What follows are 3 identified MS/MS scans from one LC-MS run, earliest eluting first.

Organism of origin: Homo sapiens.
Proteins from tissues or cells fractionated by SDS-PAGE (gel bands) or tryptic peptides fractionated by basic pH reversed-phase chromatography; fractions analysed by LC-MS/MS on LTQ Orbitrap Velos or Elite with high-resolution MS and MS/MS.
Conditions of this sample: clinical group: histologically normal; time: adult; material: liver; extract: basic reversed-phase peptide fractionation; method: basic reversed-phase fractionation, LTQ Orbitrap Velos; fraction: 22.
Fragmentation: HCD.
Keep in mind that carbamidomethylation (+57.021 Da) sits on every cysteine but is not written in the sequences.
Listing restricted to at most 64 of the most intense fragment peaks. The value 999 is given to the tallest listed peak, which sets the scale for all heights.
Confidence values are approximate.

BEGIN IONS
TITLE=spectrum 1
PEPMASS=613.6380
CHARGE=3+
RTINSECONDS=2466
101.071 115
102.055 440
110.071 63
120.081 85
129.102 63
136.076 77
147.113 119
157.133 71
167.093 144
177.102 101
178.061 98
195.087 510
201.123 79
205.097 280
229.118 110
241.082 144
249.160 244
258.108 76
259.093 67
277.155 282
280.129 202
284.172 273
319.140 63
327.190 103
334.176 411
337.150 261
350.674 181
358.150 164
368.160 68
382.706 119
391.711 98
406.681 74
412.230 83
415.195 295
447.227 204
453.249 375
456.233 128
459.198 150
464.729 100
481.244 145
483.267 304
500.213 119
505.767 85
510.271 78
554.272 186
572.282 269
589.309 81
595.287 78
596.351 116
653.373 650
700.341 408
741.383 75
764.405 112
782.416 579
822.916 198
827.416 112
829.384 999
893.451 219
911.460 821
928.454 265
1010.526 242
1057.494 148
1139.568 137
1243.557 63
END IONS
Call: GHYTLQEVEEGLAQHK (0.99)
Bond coverage: 14 of 15
Peak labels:
- imm. Q, 101.071
- imm. E, 102.055
- imm. H, 110.071
- y1-H2O, 129.102
- imm. Y, 136.076
- y1, 147.113
- a2, 167.093
- b2, 195.087
- internal EV-CO, 201.123
- internal EV, 229.118
- internal EE-H2O, 241.082
- internal QE, 258.108
- internal EE, 259.093
- y2, 284.172
- y6^2, 327.190
- b6^2, 350.674
- b3, 358.150
- y7-H2O^2, 382.706
- y7^2, 391.711
- b7-NH3^2, 406.681
- y3, 412.230
- b7^2, 415.195
- y8-H2O^2, 447.227
- y8^2, 456.233
- b4, 459.198
- b8^2, 464.729
- y4, 483.267
- y9^2, 505.767
- b5-H2O, 554.272
- b5, 572.282
- y5, 596.351
- y6, 653.373
- b6, 700.341
- y13^2, 741.383
- y7-H2O, 764.405
- y7, 782.416
- y14^2, 822.916
- b7, 829.384
- y8-H2O, 893.451
- y8, 911.460
- b8, 928.454
- y9, 1010.526
- b9, 1057.494
- y10, 1139.568
- b11, 1243.557

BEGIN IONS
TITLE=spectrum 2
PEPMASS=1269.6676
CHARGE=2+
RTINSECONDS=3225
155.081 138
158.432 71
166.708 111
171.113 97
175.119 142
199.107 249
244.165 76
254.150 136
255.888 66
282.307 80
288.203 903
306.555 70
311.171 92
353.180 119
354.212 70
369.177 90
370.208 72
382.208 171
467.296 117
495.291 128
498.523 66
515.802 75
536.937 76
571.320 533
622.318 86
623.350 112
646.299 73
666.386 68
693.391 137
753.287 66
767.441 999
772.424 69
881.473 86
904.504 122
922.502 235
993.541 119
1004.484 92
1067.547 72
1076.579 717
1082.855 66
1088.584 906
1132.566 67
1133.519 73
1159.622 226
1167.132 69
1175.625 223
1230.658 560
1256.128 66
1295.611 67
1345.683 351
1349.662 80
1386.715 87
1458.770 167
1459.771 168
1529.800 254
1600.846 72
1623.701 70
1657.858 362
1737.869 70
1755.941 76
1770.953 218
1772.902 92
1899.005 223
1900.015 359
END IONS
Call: TSPTPGVGALGAALDAAPSHPVPADLR (0.99)
Bond coverage: 17 of 26
Peak labels:
- internal PG, 155.081
- internal LG, 171.113
- y1, 175.119
- internal PT, 199.107
- internal PGV, 254.150
- y2, 288.203
- internal PGVG, 311.171
- internal PTPG, 353.180
- b4-H2O, 369.177
- internal PGVGA, 382.208
- internal PGVGAL, 495.291
- y5, 571.320
- b7-H2O, 622.318
- y7, 767.441
- b10, 881.473
- y8, 904.504
- y23^2, 1076.579
- y10, 1088.584
- y11, 1159.622
- y25^2, 1175.625
- y12, 1230.658
- y13, 1345.683
- y14, 1458.770
- y14 isotope, 1459.771
- y15, 1529.800
- y16, 1600.846
- y17, 1657.858
- y18, 1770.953
- y20, 1899.005
- y20 isotope, 1900.015

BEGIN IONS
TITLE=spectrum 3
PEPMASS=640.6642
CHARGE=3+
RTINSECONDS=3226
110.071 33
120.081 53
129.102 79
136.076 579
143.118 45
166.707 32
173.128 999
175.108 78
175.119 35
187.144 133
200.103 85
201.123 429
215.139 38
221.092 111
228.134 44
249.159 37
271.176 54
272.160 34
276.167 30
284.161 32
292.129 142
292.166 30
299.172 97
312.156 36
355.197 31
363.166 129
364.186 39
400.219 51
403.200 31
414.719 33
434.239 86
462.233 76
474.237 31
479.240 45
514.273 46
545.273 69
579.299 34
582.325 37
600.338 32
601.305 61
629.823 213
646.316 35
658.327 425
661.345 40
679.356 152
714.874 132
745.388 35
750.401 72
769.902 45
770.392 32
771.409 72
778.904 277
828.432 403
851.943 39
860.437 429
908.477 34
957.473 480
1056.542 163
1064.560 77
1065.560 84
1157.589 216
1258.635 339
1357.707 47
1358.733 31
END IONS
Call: SLYGAAVTTVEGIGSTHTR (0.99)
Bond coverage: 16 of 18
Peak labels:
- imm. H, 110.071
- imm. Y, 136.076
- a2, 173.128
- y1, 175.119
- internal GAA, 200.103
- b2, 201.123
- internal YG, 221.092
- internal GIG, 228.134
- internal AVT, 272.160
- y2, 276.167
- internal YGA, 292.129
- internal GAAV, 299.172
- internal YGAA, 363.166
- b3, 364.186
- b4-H2O, 403.200
- y8^2, 414.719
- b5-H2O, 474.237
- y9^2, 479.240
- y4, 514.273
- b6-H2O, 545.273
- y11^2, 579.299
- y5, 601.305
- y12^2, 629.823
- y6, 658.327
- y13^2, 679.356
- y14^2, 714.874
- b8-H2O, 745.388
- y15^2, 750.401
- y16-H2O^2, 769.902
- y16-NH3^2, 770.392
- y7, 771.409
- y16^2, 778.904
- y8, 828.432
- y17^2, 860.437
- y9, 957.473
- y10, 1056.542
- y11, 1157.589
- y12, 1258.635
- y13, 1357.707